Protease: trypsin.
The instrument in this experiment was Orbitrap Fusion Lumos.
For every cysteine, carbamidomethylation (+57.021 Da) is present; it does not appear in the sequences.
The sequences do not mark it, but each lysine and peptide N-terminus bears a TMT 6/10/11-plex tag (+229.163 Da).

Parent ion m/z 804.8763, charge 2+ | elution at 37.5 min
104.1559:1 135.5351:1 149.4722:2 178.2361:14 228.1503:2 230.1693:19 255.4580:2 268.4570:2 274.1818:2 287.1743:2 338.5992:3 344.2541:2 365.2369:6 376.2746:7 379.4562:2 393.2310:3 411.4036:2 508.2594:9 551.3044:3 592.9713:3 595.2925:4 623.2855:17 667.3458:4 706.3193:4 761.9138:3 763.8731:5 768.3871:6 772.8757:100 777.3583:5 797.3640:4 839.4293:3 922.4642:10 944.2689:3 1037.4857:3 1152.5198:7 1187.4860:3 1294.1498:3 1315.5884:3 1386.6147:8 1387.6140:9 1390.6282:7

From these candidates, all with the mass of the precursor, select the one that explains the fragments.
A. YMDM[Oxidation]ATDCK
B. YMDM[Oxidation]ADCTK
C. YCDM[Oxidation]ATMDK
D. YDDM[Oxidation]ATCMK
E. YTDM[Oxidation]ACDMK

D, namely YDDM[Oxidation]ATCMK.

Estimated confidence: 99%
Assigned peaks: cleaved tag at 230.17, a1 at 365.24, y1 at 376.27, b1 at 393.23, b2 at 508.26, a3 at 595.29, b3 at 623.29, y3 at 667.35, b4-64 at 706.32, y4 at 768.39, prec-64^2 at 772.88, b5-64 at 777.36, y5 at 839.43, y6-64 at 922.46, y7-64 at 1037.49, y8-64 at 1152.52